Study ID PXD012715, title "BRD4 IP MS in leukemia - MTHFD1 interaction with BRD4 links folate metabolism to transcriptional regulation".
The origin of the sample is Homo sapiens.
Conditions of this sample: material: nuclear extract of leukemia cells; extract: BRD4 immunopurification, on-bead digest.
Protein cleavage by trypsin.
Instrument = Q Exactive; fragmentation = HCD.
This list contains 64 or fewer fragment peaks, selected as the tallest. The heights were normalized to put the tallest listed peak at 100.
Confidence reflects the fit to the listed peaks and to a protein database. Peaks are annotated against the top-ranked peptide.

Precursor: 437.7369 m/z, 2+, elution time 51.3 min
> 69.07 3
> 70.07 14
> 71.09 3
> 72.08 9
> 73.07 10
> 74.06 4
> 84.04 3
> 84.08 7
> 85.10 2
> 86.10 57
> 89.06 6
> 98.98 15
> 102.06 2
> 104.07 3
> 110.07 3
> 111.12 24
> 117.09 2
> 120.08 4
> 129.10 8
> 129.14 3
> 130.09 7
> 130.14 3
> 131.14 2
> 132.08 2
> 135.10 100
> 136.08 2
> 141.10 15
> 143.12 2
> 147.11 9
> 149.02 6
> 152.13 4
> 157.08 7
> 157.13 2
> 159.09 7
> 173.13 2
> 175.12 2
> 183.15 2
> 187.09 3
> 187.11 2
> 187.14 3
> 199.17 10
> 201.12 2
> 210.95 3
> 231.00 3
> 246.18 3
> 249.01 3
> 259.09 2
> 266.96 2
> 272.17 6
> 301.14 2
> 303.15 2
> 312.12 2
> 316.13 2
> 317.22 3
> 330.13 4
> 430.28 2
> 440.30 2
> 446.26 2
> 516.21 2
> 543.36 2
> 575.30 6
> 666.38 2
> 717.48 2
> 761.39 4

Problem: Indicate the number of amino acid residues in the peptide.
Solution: 7 residues.

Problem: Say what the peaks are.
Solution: {"y1+": 147.11, "y2+": 246.18, "y3+": 317.22, "y4+": 446.26, "y5+": 575.30, "y6+": 761.39, "y1-H2O+": 129.10, "y1-NH3+": 130.09, "a2+": 272.17, "internal WEEA": 516.21, "immonium V": 72.08, "immonium E-H2O": 84.04, "immonium K-NH3": 84.08, "immonium L/I": 86.10, "immonium E": 102.06, "immonium W": 159.09}

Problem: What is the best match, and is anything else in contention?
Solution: LWEEAVK
How sure: 99%
Other possibilities: none close

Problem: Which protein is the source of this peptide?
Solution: Vascular endothelial zinc finger 1 (VEZF1, Q14119), residues 369 to 375.